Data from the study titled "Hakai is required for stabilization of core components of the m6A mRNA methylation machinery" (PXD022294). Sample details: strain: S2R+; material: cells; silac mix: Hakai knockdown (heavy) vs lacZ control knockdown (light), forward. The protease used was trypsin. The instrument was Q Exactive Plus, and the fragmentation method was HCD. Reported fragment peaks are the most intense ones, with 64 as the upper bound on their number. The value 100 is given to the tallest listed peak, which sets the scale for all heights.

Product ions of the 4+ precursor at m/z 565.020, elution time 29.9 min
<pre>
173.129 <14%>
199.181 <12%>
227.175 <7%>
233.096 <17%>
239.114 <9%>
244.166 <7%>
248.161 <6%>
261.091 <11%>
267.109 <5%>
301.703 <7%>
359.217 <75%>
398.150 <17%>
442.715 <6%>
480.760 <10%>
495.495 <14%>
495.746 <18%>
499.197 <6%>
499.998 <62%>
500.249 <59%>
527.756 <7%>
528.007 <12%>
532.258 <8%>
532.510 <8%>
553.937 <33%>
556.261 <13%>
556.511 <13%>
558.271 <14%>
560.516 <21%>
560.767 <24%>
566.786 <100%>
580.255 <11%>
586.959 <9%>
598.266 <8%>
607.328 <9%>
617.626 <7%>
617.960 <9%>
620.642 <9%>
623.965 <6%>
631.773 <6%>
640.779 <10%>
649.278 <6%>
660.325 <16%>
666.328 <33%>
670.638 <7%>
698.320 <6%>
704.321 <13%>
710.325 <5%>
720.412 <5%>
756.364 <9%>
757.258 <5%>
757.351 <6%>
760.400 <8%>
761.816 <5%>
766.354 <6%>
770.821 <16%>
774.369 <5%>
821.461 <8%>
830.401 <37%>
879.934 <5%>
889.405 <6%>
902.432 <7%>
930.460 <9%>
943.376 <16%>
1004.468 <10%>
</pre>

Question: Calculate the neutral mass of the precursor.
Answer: Applying (m/z − 1.00728) × 4 yields 2256.051 Da.

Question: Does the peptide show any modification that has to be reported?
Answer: No, nothing to report.

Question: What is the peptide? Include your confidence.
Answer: MEHTVPSDREDQDDRVVTK
Chance of being right: 99%

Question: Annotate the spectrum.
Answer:
359.217 → y6²⁺
499.998 → y17⁴⁺
500.249 → y17⁴⁺ M+1
830.401 → y14²⁺
666.328 → y17³⁺
553.937 → y14³⁺
560.767 → precursor-NH3⁴⁺
560.516 → precursor-H2O⁴⁺
233.096 → a2
398.150 → b3
770.821 → b13²⁺
704.321 → b18³⁺
261.091 → b2
580.255 → b5-H2O
480.760 → y8²⁺
620.642 → y16³⁺
586.959 → y15³⁺
239.114 → internal HT
930.460 → y16²⁺
598.266 → b5
532.258 → y18⁴⁺
532.510 → y18⁴⁺ M+1
301.703 → y5²⁺
670.638 → b17³⁺
499.197 → b4
248.161 → y2
649.278 → b11²⁺
267.109 → internal EH
879.934 → y15²⁺
761.816 → b13-H2O²⁺